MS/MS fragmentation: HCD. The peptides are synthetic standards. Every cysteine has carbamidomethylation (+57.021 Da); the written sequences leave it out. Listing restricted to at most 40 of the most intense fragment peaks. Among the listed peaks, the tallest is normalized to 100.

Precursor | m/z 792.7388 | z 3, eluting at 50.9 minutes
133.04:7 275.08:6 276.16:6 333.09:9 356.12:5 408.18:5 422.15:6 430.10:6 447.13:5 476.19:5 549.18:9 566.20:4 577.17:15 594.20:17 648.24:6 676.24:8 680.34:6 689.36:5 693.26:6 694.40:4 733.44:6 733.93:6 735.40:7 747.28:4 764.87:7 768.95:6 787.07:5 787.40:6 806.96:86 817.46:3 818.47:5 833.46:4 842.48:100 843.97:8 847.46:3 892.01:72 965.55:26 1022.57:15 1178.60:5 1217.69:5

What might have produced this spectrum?
  GDCNFVAPQGISSIIKHYLKE (near certain, 99%)

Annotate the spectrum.
842.48 y15++ | 806.96 y14++ | 892.01 y16++ | 965.55 y17++ | 594.20 b5+ | 577.17 b5-NH3+ | 1022.57 y18++ | 333.09 b3+ | 676.24 b6-NH3+ | 133.04 C(cam) immonium | 422.15 int. CNF | 430.10 b4-NH3+ | 693.26 b6+ | 276.16 y2+ | 275.08 int. CN | 1217.69 y10+ | 447.13 b4+ | 689.36 y5+ | 566.20 a5+ | 694.40 y12++ | 833.46 y15-H2O++ | 747.28 b7-NH3+ | 817.46 y6+

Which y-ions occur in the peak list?
y2, y5, y6, y10, y12, y14, y15, y16, y17 and y18.

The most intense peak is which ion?
mz=842.48; ion=y15++; description=the last 15 residues (APQGISSIIKHYLKE), charge 2+

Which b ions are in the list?
b3, b4, b5 and b6.

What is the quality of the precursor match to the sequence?
The m/z calculates to 792.7387, so the error is +0.1 ppm.